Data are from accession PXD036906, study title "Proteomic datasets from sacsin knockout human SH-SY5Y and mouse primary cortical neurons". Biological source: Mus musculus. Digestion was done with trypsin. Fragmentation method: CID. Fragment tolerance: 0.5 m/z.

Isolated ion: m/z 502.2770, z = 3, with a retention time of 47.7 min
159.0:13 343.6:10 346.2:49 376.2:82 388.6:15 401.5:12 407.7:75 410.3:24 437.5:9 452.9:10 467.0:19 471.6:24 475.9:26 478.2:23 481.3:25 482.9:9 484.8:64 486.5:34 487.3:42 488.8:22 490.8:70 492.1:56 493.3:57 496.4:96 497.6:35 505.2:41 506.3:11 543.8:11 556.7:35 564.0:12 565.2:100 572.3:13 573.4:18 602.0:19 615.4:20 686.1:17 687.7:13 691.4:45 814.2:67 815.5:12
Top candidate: (tmt)-DNLNQWEK(tmt)
Confidence: almost certain, 99%
PTMs: a TMT 6/10/11-plex tag on the N-terminus and a TMT 6/10/11-plex tag on K8
Mass error: +0.3 ppm
Explained intensity: 50%
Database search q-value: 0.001
Explained peaks: 159.0 = imm. W; 343.6 = b4(2+); 346.2 = y3(2+); 376.2 = y1; 407.7 = b5(2+); 410.3 = y4(2+); 467.0 = y5(2+); 496.4 = prec-H2O(3+); 505.2 = y2; 506.3 = y2 isotope; 565.2 = b7(2+); 572.3 = b3; 686.1 = b4; 691.4 = y3; 814.2 = b5